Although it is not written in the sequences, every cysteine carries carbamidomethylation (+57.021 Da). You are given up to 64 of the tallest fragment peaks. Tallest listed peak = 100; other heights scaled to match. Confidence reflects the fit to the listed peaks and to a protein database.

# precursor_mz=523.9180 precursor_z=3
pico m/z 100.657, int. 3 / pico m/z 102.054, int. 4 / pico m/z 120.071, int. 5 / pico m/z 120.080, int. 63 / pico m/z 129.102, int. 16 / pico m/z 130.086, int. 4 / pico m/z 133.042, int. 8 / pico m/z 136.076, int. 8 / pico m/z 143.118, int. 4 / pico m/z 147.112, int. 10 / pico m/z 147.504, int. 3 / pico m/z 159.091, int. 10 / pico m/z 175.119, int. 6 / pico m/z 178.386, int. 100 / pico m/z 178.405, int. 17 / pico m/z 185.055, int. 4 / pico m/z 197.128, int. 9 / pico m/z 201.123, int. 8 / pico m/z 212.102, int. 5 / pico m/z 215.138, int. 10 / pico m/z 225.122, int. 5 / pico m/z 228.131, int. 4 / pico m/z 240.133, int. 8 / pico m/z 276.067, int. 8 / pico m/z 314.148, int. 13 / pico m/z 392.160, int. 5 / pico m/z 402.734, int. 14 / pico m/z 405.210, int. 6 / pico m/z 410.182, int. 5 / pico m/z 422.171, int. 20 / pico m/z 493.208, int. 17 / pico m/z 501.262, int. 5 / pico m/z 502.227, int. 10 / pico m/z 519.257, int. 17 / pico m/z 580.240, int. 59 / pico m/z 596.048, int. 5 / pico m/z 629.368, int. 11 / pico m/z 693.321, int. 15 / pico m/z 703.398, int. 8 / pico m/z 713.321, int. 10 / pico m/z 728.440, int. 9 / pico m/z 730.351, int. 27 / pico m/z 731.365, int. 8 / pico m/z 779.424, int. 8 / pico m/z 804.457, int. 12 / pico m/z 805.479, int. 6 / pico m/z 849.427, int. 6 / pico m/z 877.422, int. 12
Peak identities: immonium E = 102.054, immonium F = 120.080, y1-H2O = 129.102, y1-NH3 = 130.086, immonium C(cam) = 133.042, y1 = 147.112, LS internal = 201.123, PN internal = 212.102, b2-H2O = 240.133, CD internal = 276.067, y3 = 422.171, y4 = 493.208, b4-NH3 = 502.227, b4 = 519.257, y5 = 580.240, y6 = 693.321, b6-NH3 = 713.321, b6 = 730.351, a7 = 849.427, b7 = 877.422
Best candidate: KENFPNFLSACDK
Probability correct: 0.99
Mass error: +1.8 ppm | Bonds covered: 7 of 12 | Precursor neutral mass: 1568.732 Da

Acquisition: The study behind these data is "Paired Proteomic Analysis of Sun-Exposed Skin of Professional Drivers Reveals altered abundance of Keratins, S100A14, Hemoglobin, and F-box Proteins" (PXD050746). Source organism: Homo sapiens. Facial skin collected by microdermabrasion-like sampling; bead-vortex lysis, RapiGest extraction, reduction, alkylation, trypsin digestion, desalting; nanoLC-MS/MS data-dependent acquisition on Orbitrap Fusion Lumos, label-free XIC quantitation in PatternLab V. The sample: material: facial skin (microdermabrasion sample). Cleaved with trypsin. Instrument: Orbitrap Fusion Lumos, HCD.